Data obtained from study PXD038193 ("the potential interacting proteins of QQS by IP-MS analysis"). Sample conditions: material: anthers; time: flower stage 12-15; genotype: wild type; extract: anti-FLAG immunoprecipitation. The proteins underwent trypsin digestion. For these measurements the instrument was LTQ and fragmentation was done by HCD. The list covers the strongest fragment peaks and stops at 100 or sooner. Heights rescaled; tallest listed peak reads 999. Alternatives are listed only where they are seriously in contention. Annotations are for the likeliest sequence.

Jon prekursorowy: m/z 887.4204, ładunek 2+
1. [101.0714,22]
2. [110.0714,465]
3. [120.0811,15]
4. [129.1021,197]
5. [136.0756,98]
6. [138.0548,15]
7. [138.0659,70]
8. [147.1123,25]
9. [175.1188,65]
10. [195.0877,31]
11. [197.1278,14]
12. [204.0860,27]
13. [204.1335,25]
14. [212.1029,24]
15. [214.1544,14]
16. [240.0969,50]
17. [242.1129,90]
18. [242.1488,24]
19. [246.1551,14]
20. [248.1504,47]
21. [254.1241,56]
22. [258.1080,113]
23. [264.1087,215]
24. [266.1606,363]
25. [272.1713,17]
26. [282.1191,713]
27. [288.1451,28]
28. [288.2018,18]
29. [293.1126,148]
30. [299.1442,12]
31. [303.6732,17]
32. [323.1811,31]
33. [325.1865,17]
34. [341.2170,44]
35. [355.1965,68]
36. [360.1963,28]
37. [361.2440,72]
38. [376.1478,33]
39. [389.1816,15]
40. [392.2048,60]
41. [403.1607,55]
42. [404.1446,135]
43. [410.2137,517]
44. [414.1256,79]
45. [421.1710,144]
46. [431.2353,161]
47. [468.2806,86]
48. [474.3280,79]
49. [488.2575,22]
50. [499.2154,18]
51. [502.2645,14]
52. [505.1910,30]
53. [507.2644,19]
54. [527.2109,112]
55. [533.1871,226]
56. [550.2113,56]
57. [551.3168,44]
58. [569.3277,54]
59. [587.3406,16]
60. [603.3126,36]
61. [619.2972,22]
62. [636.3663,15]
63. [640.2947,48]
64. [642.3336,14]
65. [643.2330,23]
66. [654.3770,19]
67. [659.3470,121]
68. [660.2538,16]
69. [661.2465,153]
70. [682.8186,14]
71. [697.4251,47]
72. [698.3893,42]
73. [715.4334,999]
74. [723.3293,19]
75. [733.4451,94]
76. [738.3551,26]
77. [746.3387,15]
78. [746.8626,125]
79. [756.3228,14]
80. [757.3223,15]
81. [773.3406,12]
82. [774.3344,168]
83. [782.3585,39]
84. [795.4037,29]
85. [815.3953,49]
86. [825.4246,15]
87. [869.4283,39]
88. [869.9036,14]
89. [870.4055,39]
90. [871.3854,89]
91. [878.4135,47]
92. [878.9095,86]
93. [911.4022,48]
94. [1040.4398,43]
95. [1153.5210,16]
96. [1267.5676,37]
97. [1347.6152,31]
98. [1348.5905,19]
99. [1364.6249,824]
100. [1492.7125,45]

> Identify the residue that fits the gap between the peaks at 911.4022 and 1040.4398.
For a gap of 129.0376, the match is glutamate (E), with residue mass 129.0426.

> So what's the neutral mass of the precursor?
Using (m/z − 1.00728) × 2, the mass is 1772.826 Da.

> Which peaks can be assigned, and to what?
- y1 +R, 175.1188
- y2 +A, 246.1551
- y3 +N, 360.1963
- y4 +Q, 488.2575
- y5 +M, 619.2972
- y6 +Y, 782.3585
- y7 +E, 911.4022
- y8 +E, 1040.4398
- y9 +L, 1153.5210
- y10 +N, 1267.5676
- y11 +P, 1364.6249
- y11(2+), 682.8186
- y12 +K, 1492.7125
- y12(2+), 746.8626
- y13(2+) +H, 815.3953
- b3 +SGH, 282.1191
- b4 +K, 410.2137
- b5 +P, 507.2644
- y12-NH3(2+), 738.3551
- b3-H2O, 264.1087
- b4-H2O, 392.2048
- b13-NH3(2+), 756.3228
- a3, 254.1241
- precursor-H2O(2+), 878.4135
- precursor-NH3(2+), 878.9095
- internal-GH, 195.0877
- internal-PN, 212.1029
- internal-HK, 266.1606
- internal-EY, 293.1126
- internal-GHK, 323.1811
- internal-PNL, 325.1865
- internal-PNLEEY, 746.3387
- imm(Q), 101.0714
- imm(H), 110.0714
- imm(Y), 136.0756

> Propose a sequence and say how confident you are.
{"SGHKPNLEEYMQNAR": "99%"}

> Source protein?
Tricyclene synthase, chloroplastic (TPS10, Q9ZUH4), residues 423 to 437 (shared; other genes: 4).

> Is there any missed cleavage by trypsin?
Zero.

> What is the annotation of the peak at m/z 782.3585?
The signal at m/z 782.3585 is annotated y6: the last 6 residues (YMQNAR), charge 1+.

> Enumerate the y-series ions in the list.
y1, y2, y3, y4, y5, y6, y7, y8, y9, y10, y11, y12 and y13.